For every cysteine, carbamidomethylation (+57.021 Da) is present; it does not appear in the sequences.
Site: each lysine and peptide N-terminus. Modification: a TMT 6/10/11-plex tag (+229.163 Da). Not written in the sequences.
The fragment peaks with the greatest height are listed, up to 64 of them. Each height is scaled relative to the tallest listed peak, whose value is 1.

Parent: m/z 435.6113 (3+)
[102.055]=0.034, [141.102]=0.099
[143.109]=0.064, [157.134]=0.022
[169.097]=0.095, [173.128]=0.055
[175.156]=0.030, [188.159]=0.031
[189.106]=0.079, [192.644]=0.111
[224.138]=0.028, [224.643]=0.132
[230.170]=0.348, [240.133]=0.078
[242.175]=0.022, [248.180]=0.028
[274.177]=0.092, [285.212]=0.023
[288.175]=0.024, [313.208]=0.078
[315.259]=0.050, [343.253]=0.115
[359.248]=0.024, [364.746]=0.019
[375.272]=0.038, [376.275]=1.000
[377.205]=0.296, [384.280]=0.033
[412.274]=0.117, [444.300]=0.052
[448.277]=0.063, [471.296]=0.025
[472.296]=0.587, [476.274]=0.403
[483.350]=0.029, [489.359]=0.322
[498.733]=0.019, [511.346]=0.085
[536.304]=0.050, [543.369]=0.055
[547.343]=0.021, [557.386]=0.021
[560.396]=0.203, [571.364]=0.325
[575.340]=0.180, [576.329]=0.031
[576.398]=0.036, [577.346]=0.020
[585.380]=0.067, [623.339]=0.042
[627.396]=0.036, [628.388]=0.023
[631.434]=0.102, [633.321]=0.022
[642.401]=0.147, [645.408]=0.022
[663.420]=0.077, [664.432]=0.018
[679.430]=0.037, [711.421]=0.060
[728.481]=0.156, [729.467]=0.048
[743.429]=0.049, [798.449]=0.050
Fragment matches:
mz,ion
102.055,imm. E
230.170,intact tag
315.259,a1
343.253,b1
359.248,y1-17
376.275,y1
444.300,a2
472.296,b2
489.359,y2
543.369,a3
571.364,b3
642.401,b4
645.408,y4-18
663.420,y4
711.421,b5-18
798.449,b6-18
Putative peptide: IEVASSIK
P(correct): 0.99
PTMs: only the fixed ones
Precursor error: +0.3 ppm
Intensity explained: 49%
Organism: Gallus gallus
Precursor neutral mass: 1303.812 Da
Order not fixed by the main ion series: none

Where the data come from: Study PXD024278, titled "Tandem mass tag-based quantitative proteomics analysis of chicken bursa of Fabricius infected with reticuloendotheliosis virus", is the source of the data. Origin (species): Gallus gallus. Sample conditions: strain: specific-pathogen-free chicken; material: bursa of Fabricius; fraction: 5. Proteolysis: trypsin. The spectra come from Q Exactive Plus, and fragmentation was by HCD.